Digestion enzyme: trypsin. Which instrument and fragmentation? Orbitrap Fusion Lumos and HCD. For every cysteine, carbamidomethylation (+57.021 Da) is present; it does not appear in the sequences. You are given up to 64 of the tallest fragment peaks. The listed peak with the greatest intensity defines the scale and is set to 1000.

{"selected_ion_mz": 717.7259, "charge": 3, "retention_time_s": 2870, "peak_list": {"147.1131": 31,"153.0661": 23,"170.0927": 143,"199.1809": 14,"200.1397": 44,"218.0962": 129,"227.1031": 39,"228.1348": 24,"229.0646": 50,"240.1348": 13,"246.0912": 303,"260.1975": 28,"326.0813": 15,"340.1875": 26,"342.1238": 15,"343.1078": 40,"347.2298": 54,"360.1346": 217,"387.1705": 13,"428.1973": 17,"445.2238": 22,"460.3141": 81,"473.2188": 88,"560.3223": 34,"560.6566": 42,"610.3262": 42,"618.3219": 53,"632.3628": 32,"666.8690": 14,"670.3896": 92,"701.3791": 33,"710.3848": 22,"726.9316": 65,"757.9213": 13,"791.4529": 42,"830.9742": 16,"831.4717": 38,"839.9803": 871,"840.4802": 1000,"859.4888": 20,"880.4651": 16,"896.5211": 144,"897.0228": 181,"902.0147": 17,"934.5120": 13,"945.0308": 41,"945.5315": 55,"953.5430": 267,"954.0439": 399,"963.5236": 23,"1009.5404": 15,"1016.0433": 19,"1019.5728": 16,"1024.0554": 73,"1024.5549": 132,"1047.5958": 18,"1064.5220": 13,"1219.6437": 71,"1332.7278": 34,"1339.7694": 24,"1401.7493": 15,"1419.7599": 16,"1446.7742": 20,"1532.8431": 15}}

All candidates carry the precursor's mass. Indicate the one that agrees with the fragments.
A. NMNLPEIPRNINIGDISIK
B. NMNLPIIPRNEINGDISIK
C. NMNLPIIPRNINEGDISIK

Choice A (NMNLPEIPRNINIGDISIK). The number of matched b and y ions is 16 for A, 13 for B and 12 for C.

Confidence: 99%
Matched peaks:
840.4802,y15(2+) 13C
839.9803,y15(2+)
954.0439,y17(2+) 13C
246.0912,b2
953.5430,y17(2+)
360.1346,b3
897.0228,y16(2+) 13C
896.5211,y16(2+)
218.0962,a2
670.3896,y12(2+)
473.2188,b4
460.3141,y4
726.9316,y13(2+)
945.5315,y17-17(2+) 13C
347.2298,y3
229.0646,b2-17
200.1397,int(NL-28)
791.4529,y14(2+)
945.0308,y17-17(2+)
343.1078,b3-17
227.1031,int(PE)
831.4717,y15-17(2+)
632.3628,y6
147.1131,y1
260.1975,y2
340.1875,int(LPE)
228.1348,int(NL)
1339.7694,y12
445.2238,a4
859.4888,y8
830.9742,y15-18(2+)
342.1238,b3-18